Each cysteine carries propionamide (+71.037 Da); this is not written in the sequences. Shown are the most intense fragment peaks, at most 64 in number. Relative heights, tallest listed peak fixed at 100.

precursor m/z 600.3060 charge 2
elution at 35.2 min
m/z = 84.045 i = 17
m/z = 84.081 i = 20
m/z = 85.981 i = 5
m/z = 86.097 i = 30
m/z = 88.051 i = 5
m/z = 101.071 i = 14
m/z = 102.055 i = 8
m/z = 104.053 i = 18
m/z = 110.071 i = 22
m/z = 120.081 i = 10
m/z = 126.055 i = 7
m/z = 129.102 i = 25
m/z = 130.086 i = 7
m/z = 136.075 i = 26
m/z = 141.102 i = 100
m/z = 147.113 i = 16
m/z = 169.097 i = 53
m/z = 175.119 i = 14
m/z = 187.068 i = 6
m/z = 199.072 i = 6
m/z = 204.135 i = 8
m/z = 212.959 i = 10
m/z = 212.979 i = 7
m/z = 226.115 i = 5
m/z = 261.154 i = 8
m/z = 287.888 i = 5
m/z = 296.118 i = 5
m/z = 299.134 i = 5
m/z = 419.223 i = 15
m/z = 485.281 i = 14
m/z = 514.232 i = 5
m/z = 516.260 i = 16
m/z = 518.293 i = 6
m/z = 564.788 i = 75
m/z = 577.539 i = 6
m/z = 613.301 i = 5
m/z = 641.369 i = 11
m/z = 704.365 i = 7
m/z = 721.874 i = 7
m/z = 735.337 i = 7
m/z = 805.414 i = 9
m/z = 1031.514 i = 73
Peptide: APPETWVSQGK
How sure: 0.99
Monoisotopic mass: 1198.5982 Da | Explained intensity: 67% | Protein: Thiosulfate sulfurtransferase (TST, P00586)
Marked peaks:
a2 141.10
y10(2+) 564.79
y9 1031.51
b2 169.10
y1-H2O 129.10
imm. K-NH3 84.08
imm. E-H2O 84.05
y1 147.11
y9(2+) 516.26
y4 419.22
imm. Q 101.07
y7 805.41
y2 204.14
imm. E 102.06
y1-NH3 130.09
y6 704.37
y5 518.29
internal PETW 514.23
internal PETWV 613.30

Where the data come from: The biological source of the sample is Bos taurus. Experimental condition: strain: German Holstein; material: kidney cortex and medulla; medium: total mixed ration, 15% crude protein. enzyme=trypsin. Acquisition instrument: Q Exactive HF.